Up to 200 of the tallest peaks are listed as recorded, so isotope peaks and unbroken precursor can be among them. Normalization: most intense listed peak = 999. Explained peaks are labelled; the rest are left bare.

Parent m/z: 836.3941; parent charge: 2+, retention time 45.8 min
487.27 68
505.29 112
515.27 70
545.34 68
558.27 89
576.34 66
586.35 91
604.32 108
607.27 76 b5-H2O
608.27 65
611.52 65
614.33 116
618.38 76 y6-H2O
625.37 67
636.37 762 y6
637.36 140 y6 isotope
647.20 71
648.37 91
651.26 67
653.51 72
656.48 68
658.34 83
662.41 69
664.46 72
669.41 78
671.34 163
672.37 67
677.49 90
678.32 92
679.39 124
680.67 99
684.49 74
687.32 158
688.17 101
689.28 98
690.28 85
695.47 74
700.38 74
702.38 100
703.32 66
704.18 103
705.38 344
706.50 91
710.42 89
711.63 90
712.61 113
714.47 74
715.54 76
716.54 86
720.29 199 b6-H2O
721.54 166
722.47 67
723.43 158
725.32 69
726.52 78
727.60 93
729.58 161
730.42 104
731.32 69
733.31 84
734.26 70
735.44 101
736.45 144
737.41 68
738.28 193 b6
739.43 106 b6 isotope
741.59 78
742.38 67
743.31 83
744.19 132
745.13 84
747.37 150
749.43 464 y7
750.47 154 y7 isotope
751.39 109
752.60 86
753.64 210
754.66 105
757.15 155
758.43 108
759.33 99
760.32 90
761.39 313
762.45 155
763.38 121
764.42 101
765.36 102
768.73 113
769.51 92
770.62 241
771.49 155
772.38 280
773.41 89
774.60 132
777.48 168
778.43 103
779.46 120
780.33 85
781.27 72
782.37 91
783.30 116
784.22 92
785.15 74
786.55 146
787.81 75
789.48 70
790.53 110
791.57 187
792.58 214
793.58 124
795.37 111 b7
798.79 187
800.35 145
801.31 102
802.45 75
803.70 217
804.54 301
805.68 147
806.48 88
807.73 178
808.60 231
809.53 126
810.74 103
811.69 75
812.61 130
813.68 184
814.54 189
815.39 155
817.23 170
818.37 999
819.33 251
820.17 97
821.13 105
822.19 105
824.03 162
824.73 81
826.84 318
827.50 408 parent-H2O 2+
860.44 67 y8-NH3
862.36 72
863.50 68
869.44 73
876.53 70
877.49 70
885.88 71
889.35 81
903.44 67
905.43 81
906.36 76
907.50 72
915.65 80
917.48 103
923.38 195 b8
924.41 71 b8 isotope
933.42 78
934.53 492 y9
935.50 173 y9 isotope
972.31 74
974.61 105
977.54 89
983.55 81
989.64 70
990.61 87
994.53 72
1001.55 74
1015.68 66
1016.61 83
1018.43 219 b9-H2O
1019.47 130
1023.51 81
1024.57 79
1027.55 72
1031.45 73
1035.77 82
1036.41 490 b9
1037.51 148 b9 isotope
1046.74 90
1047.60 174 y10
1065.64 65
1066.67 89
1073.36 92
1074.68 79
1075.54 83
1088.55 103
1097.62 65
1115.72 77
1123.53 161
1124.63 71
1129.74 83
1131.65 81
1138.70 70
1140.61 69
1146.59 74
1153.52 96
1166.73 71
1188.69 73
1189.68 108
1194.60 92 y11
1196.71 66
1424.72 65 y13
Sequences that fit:
1. SC[+57.0215]DDFLGQLPNGHVL | 99%
PTMs: carbamidomethylation on C2
Molecular formula: C72H110N20O24S
Monoisotopic mass: 1670.7723 Da
Precursor error: +0.8 ppm
Neutral mass: 1670.774 Da
Cleavage: one end was not made by the enzyme

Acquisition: Which instrument and fragmentation? Orbitrap Fusion ETD and CID. The fragment scans are low resolution (about ±0.5 m/z). Source: synthetic peptides.